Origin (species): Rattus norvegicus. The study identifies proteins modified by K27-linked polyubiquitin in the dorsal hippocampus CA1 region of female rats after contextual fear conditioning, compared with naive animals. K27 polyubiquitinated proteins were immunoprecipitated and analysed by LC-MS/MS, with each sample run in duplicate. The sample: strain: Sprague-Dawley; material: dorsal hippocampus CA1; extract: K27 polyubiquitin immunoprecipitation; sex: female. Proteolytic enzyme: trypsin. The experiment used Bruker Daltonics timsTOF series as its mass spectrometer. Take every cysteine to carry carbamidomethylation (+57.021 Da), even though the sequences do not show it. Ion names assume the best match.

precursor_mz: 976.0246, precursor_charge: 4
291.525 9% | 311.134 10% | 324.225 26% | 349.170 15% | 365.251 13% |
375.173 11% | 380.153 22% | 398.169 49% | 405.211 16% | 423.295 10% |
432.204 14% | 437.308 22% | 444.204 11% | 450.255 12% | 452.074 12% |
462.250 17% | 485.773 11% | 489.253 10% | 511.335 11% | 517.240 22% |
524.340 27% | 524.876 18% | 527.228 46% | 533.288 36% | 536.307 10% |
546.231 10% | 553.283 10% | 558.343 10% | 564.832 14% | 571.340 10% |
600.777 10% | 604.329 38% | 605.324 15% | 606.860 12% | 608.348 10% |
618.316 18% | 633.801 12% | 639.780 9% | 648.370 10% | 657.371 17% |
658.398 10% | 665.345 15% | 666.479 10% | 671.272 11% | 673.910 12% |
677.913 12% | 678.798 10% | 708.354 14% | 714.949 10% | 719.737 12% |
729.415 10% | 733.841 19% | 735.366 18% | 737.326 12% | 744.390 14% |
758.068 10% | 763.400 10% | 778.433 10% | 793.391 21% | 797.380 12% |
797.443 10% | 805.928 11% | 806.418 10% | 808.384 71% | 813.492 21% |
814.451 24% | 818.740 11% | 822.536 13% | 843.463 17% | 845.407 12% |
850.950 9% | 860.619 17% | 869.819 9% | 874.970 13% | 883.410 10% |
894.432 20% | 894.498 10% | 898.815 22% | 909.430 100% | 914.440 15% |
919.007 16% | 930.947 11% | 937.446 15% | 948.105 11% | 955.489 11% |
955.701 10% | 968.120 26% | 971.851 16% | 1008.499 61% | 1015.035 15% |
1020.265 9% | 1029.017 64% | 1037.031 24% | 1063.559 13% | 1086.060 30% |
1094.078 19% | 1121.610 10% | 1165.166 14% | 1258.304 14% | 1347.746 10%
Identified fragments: 349.170 [y3 +DSK] | 462.250 [y4 +L] | 533.288 [y5 +A] | 604.329 [y6 +A] | 808.384 [y8 +GM[Oxidation]] | 909.430 [y9 +T] | 1008.499 [y10 +V] | 311.134 [b2 +YF] | 398.169 [b3 +S] | 793.391 [b13++] | 1029.017 [b17++] | 744.390 [y8-CH4SO] | 380.153 [b3-H2O] | 527.228 [b4-H2O] | 914.440 [b15-NH3++] | 324.225 [internal-LPL] | 423.295 [internal-LVLP] | 437.308 [internal-LPLI] | 524.340 [internal-PLIIS]
Leading candidate: YFSFPGELLMRMLQMLVLPLIISSLVTGM[Oxidation]AALDSK - 0.90
Modified residues: oxidation on M29 | Chemical formula: C179H294N40O48S4 | Theoretical neutral mass: 3900.0677 Da | Mass error: +0.4 ppm | Backbone bonds with an ion: 11 of 34 | Taxon: Rattus norvegicus | Order taken from the database: Y1-F2, F4-L13, Q14-V17, L18-L25, G28-M29, D33-K35